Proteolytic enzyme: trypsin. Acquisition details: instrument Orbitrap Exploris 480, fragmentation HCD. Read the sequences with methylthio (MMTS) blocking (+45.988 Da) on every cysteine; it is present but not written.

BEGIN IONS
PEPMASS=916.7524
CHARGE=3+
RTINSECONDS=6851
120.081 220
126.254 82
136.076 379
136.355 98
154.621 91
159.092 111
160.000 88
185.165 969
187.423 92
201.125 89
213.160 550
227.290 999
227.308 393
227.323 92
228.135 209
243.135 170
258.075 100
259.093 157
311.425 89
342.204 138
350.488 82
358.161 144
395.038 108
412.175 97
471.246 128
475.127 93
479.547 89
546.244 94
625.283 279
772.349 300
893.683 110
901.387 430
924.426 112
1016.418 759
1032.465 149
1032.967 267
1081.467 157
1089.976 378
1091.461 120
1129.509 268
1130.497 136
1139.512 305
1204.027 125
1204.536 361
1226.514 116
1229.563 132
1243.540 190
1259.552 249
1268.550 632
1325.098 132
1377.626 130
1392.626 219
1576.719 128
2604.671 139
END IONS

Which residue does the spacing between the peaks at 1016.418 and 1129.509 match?
Observed 113.091, residue mass 113.084, matched to leucine or isoleucine (L/I).

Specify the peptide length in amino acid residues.
Residue count: 23.

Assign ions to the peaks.
ion	m/z
y(5)	625.283
y(6)	772.349
y(7)	901.387
y(8)	1016.418
y(9)	1129.509
y(10)	1243.540
y(13)	1576.719
y(17)++	1032.465
y(18)++	1089.976
y(19)++	1139.512
y(20)++	1204.027
y(21)++	1268.550
y(22)++	1325.098
b(2)	213.160
b(3)	342.204
b(4)	471.246
b(11)	1229.563
b(12)	1392.626
b(16)++	924.426
y(10)-NH3	1226.514
y(18)-NH3++	1081.467
y(19)-H2O++	1130.497
y(21)-H2O++	1259.552
a(2)	185.165
internal IN	228.135
internal LE	243.135
internal EE	259.093
internal EEV	358.161
imm F	120.081
imm Y	136.076
y(17)++ M+1	1032.967

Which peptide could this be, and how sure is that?
VLEEVDTDRDGYINLDEFSTLCR
Confidence: almost certain
Other contenders: nothing close

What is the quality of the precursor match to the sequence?
That is an error of -2.4 ppm, since the calculated m/z is 916.7546.

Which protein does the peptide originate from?
Probable calcium-binding protein CML27 (CML27, Q9LE22), residues 63 to 85.

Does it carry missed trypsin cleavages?
n = 1; after R9.

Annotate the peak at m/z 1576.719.
m/z 1576.719 is y(13): the last 13 residues (GYINLDEFSTLCR), charge 1+.